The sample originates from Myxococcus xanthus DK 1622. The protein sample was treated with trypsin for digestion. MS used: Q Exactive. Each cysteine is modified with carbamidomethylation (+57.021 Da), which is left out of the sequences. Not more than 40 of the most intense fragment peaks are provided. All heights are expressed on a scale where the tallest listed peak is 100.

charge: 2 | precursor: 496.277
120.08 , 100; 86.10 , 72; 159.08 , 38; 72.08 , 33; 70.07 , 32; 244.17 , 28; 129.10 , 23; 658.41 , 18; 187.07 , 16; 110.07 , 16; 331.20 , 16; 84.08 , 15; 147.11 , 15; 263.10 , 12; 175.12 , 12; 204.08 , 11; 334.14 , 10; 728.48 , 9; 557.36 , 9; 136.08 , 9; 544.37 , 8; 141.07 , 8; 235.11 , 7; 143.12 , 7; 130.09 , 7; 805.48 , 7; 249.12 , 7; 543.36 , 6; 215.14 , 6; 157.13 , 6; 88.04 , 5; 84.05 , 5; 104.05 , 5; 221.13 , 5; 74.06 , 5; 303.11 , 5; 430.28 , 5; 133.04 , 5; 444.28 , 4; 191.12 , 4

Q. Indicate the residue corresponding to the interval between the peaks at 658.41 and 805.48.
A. Gap: 147.07 | Match: phenylalanine (F) | Residue mass: 147.07

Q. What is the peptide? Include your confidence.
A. DAFTLLSPK, very high

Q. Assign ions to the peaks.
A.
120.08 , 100 [Imm-F]; 86.10 , 72 [Imm-L/I]; 159.08 , 38 [a2]; 72.08 , 33 [?]; 70.07 , 32 [Imm-P]; 244.17 , 28 [y2]; 129.10 , 23 [y1-18]; 658.41 , 18 [y6]; 187.07 , 16 [b2]; 110.07 , 16 [?]; 331.20 , 16 [y3]; 84.08 , 15 [Imm-K-17]; 147.11 , 15 [y1]; 263.10 , 12 [?]; 175.12 , 12 [?]; 204.08 , 11 [?]; 334.14 , 10 [b3]; 728.48 , 9 [?]; 557.36 , 9 [y5]; 136.08 , 9 [?]; 544.37 , 8 [?]; 141.07 , 8 [?]; 235.11 , 7 [?]; 143.12 , 7 [?]; 130.09 , 7 [y1-17]; 805.48 , 7 [y7]; 249.12 , 7 [int. FT]; 543.36 , 6 [?]; 215.14 , 6 [int. TL]; 157.13 , 6 [?]; 88.04 , 5 [a1]; 84.05 , 5 [?]; 104.05 , 5 [?]; 221.13 , 5 [int. FT-28]; 74.06 , 5 [Imm-T]; 303.11 , 5 [?]; 430.28 , 5 [?]; 133.04 , 5 [?]; 444.28 , 4 [y4]; 191.12 , 4 [?]

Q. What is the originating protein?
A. Glycerol-3-phosphate dehydrogenase (glpD, Q1CVY1), residues 283 to 291.

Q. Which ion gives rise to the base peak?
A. The identity of the m/z 120.08 peak is Imm-F: the immonium ion of phenylalanine.

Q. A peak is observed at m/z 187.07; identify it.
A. m/z 187.07 corresponds to b2, i.e. the first 2 residues (DA), charge 1+.